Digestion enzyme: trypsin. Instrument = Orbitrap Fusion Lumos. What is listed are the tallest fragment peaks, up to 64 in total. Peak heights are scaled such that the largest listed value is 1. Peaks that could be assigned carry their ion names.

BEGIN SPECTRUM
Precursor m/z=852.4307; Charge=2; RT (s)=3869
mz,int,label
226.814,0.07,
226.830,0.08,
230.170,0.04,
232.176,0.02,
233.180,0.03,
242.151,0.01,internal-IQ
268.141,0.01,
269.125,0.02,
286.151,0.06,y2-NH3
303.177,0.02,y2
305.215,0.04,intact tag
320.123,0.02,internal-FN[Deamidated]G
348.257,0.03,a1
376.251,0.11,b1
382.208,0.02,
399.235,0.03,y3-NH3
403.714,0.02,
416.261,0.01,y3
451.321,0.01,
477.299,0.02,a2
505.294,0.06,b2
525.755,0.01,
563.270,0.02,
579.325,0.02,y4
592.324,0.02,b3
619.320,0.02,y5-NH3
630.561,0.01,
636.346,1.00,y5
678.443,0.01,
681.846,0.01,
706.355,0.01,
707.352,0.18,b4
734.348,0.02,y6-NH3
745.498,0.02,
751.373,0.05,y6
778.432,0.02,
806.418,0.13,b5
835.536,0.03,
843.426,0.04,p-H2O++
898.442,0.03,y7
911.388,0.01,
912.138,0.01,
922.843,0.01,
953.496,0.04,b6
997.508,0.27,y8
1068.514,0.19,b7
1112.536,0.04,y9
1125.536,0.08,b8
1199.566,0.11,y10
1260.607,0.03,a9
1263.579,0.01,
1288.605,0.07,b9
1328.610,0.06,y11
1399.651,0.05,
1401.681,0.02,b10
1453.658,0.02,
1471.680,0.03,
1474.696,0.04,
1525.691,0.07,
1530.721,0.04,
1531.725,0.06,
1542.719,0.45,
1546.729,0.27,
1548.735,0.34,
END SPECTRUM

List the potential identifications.
  [TMTpro]-AESDVFN[Deamidated]GYIQR: 99%

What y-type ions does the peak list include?
y2, y3, y4, y5, y6, y7, y8, y9, y10 and y11.

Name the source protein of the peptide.
YdiY protein (ydiY, Q6MRC5), residues 103 to 114.

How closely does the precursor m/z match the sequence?
Error in ppm: -1.1 (calculated m/z 852.4316).

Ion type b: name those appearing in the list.
b1, b2, b3, b4, b5, b6, b7, b8, b9 and b10.